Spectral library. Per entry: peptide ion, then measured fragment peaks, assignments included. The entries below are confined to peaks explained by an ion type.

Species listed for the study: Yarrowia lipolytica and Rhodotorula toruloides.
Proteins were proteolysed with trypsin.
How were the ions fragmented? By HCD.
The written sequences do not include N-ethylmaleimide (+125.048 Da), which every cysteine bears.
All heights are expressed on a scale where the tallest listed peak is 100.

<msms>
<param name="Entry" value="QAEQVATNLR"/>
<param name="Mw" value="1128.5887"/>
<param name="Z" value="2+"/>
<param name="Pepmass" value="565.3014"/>
<mz_values>172.107 175.118 182.092 183.076 200.102 240.097 258.108 288.203 311.134 312.118 329.145 392.227 402.246 439.195 440.177 457.206 503.294 538.262 539.246 556.297 574.331 673.399 784.430 801.458 912.489 913.475 930.501 1001.538</mz_values>
<intensity_values>6 4 6 5 7 5 5 2 4 8 11 3 4 3 14 2 16 2 6 100 54 28 5 20 2 1 26 6</intensity_values>
<label>"a(2)" "y(1)" "b(2)-H2O" "b(2)-NH3" "b(2)" "int EQ-H2O" "int EQ" "y(2)" "b(3)-H2O" "b(3)-NH3" "b(3)" "y(7)-H2O++" "y(3)" "b(4)-H2O" "b(4)-NH3" "b(4)" "y(4)" "b(5)-H2O" "b(5)-NH3" "prec-H2O++" "y(5)" "y(6)" "y(7)-NH3" "y(7)" "y(8)-H2O" "y(8)-NH3" "y(8)" "y(9)"</label>
</msms>
Assignment confidence: very strong

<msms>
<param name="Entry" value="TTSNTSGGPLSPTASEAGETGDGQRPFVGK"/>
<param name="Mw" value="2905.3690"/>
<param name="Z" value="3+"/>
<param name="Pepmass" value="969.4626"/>
<mz_values>130.086 175.107 202.082 203.102 204.134 216.097 272.123 303.130 386.167 404.176 444.756 487.212 505.224 547.326 688.289 706.294 817.897 853.412 888.501 952.461 963.456 985.459 995.974 1052.516 1060.551 1092.030 1101.045 1120.549 1129.556 1158.066 1161.613 1192.571 1201.583 1243.093 1252.107 1309.127 1344.129 1347.664 1352.639 1418.702 1634.774 1903.917</mz_values>
<intensity_values>4 6 5 7 4 4 7 8 8 5 6 4 10 6 5 4 6 8 17 100 11 4 52 7 8 8 75 8 39 78 11 7 88 6 25 8 4 14 14 14 9 11</intensity_values>
<label>"y(1)-NH3" "a(2)" "int SN" "b(2)" "y(2)" "int NT" "b(3)-H2O" "int TSN" "b(4)-H2O" "b(4)" "y(8)++" "b(5)-H2O" "b(5)" "y(5)" "b(8)-H2O" "b(8)" "y(16)++" "y(17)++" "y(8)" "y(19)++" "prec-H2O+++" "b(11)-H2O" "y(20)++" "y(21)++" "y(10)" "y(22)-H2O++" "y(22)++" "y(23)-H2O++" "y(23)++" "y(24)++" "y(11)" "y(25)-H2O++" "b(13)" "y(26)-H2O++" "y(26)++" "y(27)++" "y(28)-NH3++" "y(13)" "y(28)++" "y(14)" "y(16)" "y(19)"</label>
</msms>
Assignment confidence: very strong